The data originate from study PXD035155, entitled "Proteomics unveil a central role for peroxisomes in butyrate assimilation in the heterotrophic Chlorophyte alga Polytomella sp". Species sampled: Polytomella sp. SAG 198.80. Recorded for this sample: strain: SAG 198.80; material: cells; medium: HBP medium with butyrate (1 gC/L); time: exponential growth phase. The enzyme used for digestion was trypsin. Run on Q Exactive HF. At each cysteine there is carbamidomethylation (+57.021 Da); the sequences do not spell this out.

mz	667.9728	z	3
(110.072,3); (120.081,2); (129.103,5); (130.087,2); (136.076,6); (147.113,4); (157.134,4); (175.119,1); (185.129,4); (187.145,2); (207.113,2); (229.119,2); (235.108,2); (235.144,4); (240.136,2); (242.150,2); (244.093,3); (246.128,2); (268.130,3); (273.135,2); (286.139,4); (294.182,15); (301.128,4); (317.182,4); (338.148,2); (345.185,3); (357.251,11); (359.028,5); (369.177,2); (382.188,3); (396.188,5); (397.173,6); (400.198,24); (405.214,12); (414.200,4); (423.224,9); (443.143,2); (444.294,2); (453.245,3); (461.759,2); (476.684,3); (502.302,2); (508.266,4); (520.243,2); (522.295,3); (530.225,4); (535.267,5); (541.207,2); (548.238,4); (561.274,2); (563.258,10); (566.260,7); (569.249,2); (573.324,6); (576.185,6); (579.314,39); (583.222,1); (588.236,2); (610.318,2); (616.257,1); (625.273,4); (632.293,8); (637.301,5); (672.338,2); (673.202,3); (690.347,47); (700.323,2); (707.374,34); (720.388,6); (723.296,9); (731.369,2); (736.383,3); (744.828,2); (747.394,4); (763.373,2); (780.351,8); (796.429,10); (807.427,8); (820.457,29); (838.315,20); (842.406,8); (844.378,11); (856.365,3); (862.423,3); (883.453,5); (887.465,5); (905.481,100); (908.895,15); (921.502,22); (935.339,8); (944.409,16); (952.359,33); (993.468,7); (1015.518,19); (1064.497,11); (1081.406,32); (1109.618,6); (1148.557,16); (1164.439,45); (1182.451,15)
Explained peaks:
mz,ion
147.113,y1
294.182,y2
423.224,y3
522.295,y4
579.314,y5
707.374,y6
820.457,y7
921.502,y8
400.198,b3
563.258,b4
723.296,b5
838.315,b6
952.359,b7
476.684,b7++
1081.406,b8
541.207,b8++
1182.451,b9
129.103,y1-H2O
130.087,y1-NH3
405.214,y3-H2O
690.347,y6-NH3
345.185,y6-H2O++
382.188,b3-H2O
935.339,b7-NH3
1164.439,b9-H2O
583.222,b9-NH3++
235.144,a2
535.267,a4
229.119,int(VE)
242.150,int(IQ)
244.093,int(NE)
268.130,int(GVE-H2O)
273.135,int(HY-CO)
286.139,int(GVE)
301.128,int(HY)
414.200,int(QGVE)
576.185,int(HYCD)
110.072,immonium H
120.081,immonium F
136.076,immonium Y
Peptide call: YVHYCDNETIQGVEFK (near certain)
Modified residues: only the fixed ones | Chemical formula: C89H128N22O29S | Mass error: +1.4 ppm | Explained intensity: 55% | Bonds covered: 13 of 15 | From protein: Phosphoserine aminotransferase (PPAR00522_LOCUS22059, A0A7S0VRF6) | Neutral mass: 2000.897 Da | Order taken from the database: Y1-H3